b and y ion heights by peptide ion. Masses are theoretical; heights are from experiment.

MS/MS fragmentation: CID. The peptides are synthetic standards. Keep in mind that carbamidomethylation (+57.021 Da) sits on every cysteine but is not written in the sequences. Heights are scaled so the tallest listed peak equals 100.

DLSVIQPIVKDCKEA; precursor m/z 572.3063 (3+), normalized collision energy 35
174.100 1 y3 2+
219.098 1 y2
229.118 12 b2
254.115 1 y4 2+
311.629 1 y5 2+
316.150 5 b3
347.193 1 y3
375.676 1 y6 2+
415.219 4 b4
425.210 1 y7 2+
481.752 1 y8 2+
507.223 2 y4
528.303 9 b5
530.279 6 y9 2+
594.308 11 y10 2+
622.250 2 y5
650.850 61 y11 2+
656.361 2 b6
684.863 1 b12 2+
700.384 25 y12 2+
743.900 100 y13 2+
748.911 1 b13 2+
750.345 1 y6
753.414 1 b7
800.442 1 y14 2+
813.432 5 b14 2+
849.413 1 y7
866.498 1 b8
962.498 1 y8
965.567 1 b9
1059.550 1 y9
1093.662 1 b10
1187.609 1 y10
1208.688 1 b11
1300.693 1 y11
1368.719 1 b12

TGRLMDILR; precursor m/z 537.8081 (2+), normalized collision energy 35
159.076 1 b2
175.119 18 y1
280.155 1 b5 2+
288.203 11 y2
315.178 10 b3
324.181 3 y5 2+
380.723 5 y6 2+
394.210 6 b7 2+
401.287 94 y3
428.262 9 b4
450.752 12 b8 2+
458.773 5 y7 2+
487.284 5 y8 2+
516.314 40 y4
559.302 5 b5
647.354 13 y5
674.329 100 b6
760.439 36 y6
787.413 21 b7
900.497 25 b8
916.540 6 y7
973.561 1 y8

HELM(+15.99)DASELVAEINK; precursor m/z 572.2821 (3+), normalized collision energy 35
252.145 1 y4 2+
261.156 9 y2
264.118 1 b4 2+
267.109 1 b2
321.631 1 b5 2+
337.198 4 y6 2+
357.150 14 b6 2+
374.240 13 y3
380.193 2 b3
393.740 10 y7 2+
400.666 4 b7 2+
458.261 3 y8 2+
465.187 12 b8 2+
501.777 5 y9 2+
503.282 34 y4
521.729 100 b9 2+
527.228 7 b4
537.295 8 y10 2+
574.320 1 y5
594.809 1 y11 2+
606.782 53 b11 2+
642.255 9 b5
668.327 1 y12 2+
671.303 31 b12 2+
673.388 51 y6
713.292 15 b6
727.845 30 b13 2+
784.867 8 b14 2+
786.472 16 y7
789.390 1 y14 2+
800.324 6 b7
915.515 3 y8
929.367 40 b8
1002.547 4 y9
1042.451 17 b9
1073.584 1 y10
1141.519 2 b10
1212.557 1 b11
1341.599 1 b12